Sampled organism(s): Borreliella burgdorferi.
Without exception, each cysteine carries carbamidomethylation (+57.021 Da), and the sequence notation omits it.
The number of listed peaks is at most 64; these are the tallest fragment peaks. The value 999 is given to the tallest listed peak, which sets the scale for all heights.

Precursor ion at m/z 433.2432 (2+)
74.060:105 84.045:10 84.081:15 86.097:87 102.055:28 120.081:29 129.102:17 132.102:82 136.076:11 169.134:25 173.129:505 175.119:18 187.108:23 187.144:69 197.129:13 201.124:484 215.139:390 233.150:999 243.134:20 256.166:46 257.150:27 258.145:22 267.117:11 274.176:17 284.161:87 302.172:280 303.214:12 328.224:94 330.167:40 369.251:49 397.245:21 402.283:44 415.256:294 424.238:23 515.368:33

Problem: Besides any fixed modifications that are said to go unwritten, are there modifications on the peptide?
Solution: Modified: yes (oxidation on M5).

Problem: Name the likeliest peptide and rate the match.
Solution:
* LTLSM[Oxidation]ALT [probable, 90%]

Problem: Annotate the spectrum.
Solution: y2 at 233.150, internal LS-28 at 173.129, internal LS at 201.124, b2 at 215.139, b4 at 415.256, internal TLS at 302.172, T immonium at 74.060, b3 at 328.224, internal TLS-18 at 284.161, L/I immonium at 86.097, a2 at 187.144, y1-18 at 102.055, p-18^2 at 424.238, b4-18 at 397.245, b2-18 at 197.129

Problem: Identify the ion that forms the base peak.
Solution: Peak m/z 233.150 -> y2: the last 2 residues (LT), charge 1+.